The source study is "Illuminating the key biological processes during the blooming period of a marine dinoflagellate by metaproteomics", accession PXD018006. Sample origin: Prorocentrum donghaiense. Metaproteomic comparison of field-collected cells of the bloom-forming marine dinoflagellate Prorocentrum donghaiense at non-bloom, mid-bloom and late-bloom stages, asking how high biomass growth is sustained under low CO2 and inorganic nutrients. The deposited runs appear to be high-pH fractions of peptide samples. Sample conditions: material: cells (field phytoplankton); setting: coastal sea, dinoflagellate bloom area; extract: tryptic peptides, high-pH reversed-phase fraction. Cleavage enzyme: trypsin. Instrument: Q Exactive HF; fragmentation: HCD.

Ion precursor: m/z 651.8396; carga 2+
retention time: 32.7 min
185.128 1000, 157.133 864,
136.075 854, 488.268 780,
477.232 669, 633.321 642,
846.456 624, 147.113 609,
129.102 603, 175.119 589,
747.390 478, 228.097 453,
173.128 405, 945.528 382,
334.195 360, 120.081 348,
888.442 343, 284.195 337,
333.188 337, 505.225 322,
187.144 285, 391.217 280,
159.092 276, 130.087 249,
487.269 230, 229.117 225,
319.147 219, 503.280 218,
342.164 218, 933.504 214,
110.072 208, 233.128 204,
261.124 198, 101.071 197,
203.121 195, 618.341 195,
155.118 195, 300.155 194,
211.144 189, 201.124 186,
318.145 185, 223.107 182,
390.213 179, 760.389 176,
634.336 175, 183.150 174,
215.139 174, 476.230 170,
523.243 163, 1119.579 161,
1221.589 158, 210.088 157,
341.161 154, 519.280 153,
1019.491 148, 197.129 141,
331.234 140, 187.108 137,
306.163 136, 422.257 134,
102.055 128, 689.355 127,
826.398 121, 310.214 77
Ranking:
#1 AIVMGAAADGN(+0.98)ALK (secure)
Elemental formula: C55H95N15O19S
Mass error: -0.2 ppm
Bonds covered: 8 of 13
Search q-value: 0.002
Protein: Peridinin-chlorophyll a-binding protein (PCP, A0A2U8YM09)
Location: 263-276
Observed mass: 1301.665 Da
Identified fragments: 129.102 = y1-H2O | 130.087 = y1-NH3 | 147.113 = y1 | 157.133 = a2 | 185.128 = b2 | 284.195 = b3 | 300.155 = internal-N(+0.98)AL | 331.234 = y3 | 503.280 = y5 | 689.355 = y7 | 760.389 = y8 | 888.442 = y10 | 1019.491 = y11